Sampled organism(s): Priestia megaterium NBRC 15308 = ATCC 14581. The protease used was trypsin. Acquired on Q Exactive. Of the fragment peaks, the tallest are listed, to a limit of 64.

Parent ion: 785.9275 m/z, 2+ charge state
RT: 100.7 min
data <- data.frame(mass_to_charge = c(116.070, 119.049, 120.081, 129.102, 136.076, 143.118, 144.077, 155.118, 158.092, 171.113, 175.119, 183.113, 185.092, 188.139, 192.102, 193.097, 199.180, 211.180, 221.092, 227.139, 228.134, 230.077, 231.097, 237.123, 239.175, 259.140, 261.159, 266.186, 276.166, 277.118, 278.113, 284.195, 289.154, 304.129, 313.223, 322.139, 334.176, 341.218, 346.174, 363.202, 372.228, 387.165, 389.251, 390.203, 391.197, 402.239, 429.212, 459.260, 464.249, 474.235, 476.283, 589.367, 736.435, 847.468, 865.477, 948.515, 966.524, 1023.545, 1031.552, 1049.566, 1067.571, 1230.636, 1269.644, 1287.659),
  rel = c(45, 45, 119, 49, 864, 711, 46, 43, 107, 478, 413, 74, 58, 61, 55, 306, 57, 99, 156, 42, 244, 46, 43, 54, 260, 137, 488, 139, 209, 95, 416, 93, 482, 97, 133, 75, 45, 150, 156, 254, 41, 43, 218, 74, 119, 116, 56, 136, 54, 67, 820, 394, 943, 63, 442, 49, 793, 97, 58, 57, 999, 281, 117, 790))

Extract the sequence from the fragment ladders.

From precursor m/z 785.9275 and charge 2+, the neutral mass comes to 1569.840 Da.

For the y series, read from the C-terminus and start from water plus a proton (19.018):
y1 175.119: +156.101 = R
y2 276.166: +101.047 = T
y3 389.251: +113.085 = L/I
y4 476.283: +87.032 = S
y5 589.367: +113.084 = L/I
y6 736.435: +147.068 = F
y7 865.477: +129.042 = E
y8 966.524: +101.047 = T
y9 1067.571: +101.047 = T
y10 1230.636: +163.065 = Y
y11 1287.659: +57.023 = G
Remaining mass between the last y ion and MH+: 283.19 = a stretch of undetermined residues

We read the b series from the N-terminus, starting from a proton (1.007):
b2 171.113: +170.106 = possibly A + V, or G + L/I
b3 284.195: +113.082 = L/I
b4 341.218: +57.023 = G

Sequence with mass gaps: <gap 170.106>LGYTTEFLSLTR. Mass does not tell L from I, so L stands for either.

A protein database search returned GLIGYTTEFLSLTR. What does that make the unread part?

170.106 = GL (calculated 170.106)
Peptide mass: 1569.840 Da (calculated).

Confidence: secure
Fragment matches: 120.081 [immonium F] | 136.076 [immonium Y] | 143.118 [a2] | 158.092 [y1-NH3] | 171.113 [b2] | 175.119 [y1] | 193.097 [int GY-CO] | 221.092 [int GY] | 231.097 [int TE] | 259.140 [y2-NH3] | 261.159 [int FL] | 266.186 [b3-H2O] | 276.166 [y2] | 277.118 [int EF] | 284.195 [b3] | 304.129 [int GYT-H2O] | 313.223 [a4] | 322.139 [int GYT] | 334.176 [int IGY] | 341.218 [b4] | 372.228 [y3-NH3] | 389.251 [y3] | 390.203 [int EFL] | 459.260 [y4-NH3] | 476.283 [y4] | 589.367 [y5] | 736.435 [y6] | 847.468 [y7-H2O] | 865.477 [y7] | 948.515 [y8-H2O] | 966.524 [y8] | 1049.566 [y9-H2O] | 1067.571 [y9] | 1230.636 [y10] | 1269.644 [y11-H2O] | 1287.659 [y11]